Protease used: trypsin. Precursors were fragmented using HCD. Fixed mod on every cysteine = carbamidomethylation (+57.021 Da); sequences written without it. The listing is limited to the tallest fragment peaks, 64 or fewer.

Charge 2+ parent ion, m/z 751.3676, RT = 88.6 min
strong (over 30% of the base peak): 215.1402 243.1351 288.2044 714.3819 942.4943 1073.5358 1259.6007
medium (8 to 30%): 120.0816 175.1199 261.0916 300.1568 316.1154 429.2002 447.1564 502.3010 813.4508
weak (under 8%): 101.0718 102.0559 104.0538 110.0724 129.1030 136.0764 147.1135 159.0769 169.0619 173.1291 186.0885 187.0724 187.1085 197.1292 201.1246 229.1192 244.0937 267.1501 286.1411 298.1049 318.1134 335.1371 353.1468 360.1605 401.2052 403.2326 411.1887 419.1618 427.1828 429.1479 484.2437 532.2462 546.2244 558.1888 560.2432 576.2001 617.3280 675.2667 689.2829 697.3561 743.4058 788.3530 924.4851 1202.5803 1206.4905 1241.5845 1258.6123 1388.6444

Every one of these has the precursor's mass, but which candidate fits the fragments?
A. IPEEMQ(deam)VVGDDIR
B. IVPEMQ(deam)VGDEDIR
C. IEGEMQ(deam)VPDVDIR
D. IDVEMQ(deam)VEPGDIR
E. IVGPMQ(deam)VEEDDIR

Answer: C (IEGEMQ(deam)VPDVDIR).

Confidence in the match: 99%
Peak identities: imm E at 102.06, imm M at 104.05, internal EG-CO at 159.08, internal EG-H2O at 169.06, y_1 at 175.12, internal EG at 187.07, internal VP at 197.13, internal Q(deam)V-CO at 201.12, a_2 at 215.14, internal Q(deam)V at 229.12, b_2 at 243.14, internal EM at 261.09, y_2 at 288.20, internal EGE-H2O at 298.10, b_3 at 300.16, internal EGE at 316.12, internal GEM at 318.11, internal MQ(deam)V at 360.16, a_4 at 401.21, y_3 at 403.23, b_4-H2O at 411.19, internal PDVD at 427.18, b_4 at 429.20, internal EGEM at 447.16, y_4 at 502.30, a_5 at 532.25, b_5 at 560.24, y_5 at 617.33, b_6 at 689.28, y_6-NH3 at 697.36, y_6 at 714.38, b_7 at 788.35, y_7 at 813.45, y_8-H2O at 924.49, y_8 at 942.49, y_9 at 1073.54, y_10 at 1202.58, y_11-H2O at 1241.58, y_11 at 1259.60, y_12 at 1388.64